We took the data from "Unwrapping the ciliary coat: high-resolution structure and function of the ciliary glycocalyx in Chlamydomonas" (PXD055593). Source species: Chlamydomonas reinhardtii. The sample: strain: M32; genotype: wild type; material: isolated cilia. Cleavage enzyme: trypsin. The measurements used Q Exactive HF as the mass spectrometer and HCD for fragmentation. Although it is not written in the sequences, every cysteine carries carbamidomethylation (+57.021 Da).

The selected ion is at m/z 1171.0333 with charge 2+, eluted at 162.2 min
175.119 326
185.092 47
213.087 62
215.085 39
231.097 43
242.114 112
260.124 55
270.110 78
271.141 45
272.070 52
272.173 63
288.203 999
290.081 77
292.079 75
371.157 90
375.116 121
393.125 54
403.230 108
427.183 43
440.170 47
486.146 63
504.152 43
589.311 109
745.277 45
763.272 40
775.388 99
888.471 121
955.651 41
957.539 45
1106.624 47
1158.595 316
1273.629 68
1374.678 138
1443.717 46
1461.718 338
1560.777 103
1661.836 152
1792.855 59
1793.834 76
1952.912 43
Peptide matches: {"TGTECMTVSTDGNVLWWDLR": "confident, 99%"}
Elemental formula: C100H153N27O34S2; Explained intensity: 84%; Residues the ladder does not order: T1-T3, G12-V14
Labelled peaks: 288.203 (y2) | 1461.718 (y12) | 175.119 (y1) | 1158.595 (y9) | 1661.836 (y14) | 1374.678 (y11) | 888.471 (y6) | 375.116 (internal CMT-H2O) | 242.114 (b3-H2O) | 589.311 (y4) | 403.230 (y3) | 1560.777 (y13) | 775.388 (y5) | 371.157 (b4-H2O) | 290.081 (internal EC) | 292.079 (internal CM) | 1273.629 (y10) | 213.087 (internal TE-H2O) | 1792.855 (y15) | 260.124 (b3) | 393.125 (internal CMT) | 272.070 (internal EC-H2O) | 271.141 (internal GNV) | 231.097 (internal TE) | 1952.912 (y16) | 763.272 (b7-H2O)